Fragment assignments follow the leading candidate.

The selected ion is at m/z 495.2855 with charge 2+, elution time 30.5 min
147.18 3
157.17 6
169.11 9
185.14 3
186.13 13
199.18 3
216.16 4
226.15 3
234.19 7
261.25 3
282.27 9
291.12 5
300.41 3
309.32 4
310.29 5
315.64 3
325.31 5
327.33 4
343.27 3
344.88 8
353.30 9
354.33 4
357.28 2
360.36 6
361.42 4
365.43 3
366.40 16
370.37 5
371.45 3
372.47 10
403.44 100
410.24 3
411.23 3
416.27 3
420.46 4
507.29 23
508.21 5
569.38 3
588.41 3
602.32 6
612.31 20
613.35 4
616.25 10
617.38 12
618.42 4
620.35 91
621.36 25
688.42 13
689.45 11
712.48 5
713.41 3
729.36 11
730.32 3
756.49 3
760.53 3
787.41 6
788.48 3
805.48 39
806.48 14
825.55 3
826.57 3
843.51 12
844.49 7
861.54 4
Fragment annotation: 403.44 y7(2+); 620.35 y6; 805.48 y7; 621.36 y6 iso1; 507.29 y5; 612.31 b5; 806.48 y7 iso1; 843.51 b8; 353.30 b3-17; 234.19 y2; 844.49 b8 iso1; 602.32 y6-18; 787.41 y7-18; 157.17 a2; 508.21 y5 iso1; 370.37 b3; 291.12 y3; 613.35 b5 iso1; 216.16 y2-18; 825.55 b8-18; 147.18 y1; 185.14 b2; 756.49 b7
Possible sequences:
#1 ALK(cam)LESGSK (probable, 90%)
PTMs: carbamidomethylation on K3
Calculated monoisotopic mass: 988.5553 Da
Error: +1.1 ppm
Bonds covered: 7 of 8
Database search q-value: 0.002
Observed mass: 988.556 Da

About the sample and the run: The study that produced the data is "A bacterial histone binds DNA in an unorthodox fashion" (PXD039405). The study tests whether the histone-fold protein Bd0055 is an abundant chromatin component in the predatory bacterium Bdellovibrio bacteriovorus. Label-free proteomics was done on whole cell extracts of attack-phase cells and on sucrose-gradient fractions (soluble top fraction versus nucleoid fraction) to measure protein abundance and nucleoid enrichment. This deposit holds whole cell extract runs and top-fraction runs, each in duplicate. Digestion enzyme: trypsin. MS2 fragmentation method: CID. Fragment tolerance: 0.5 m/z.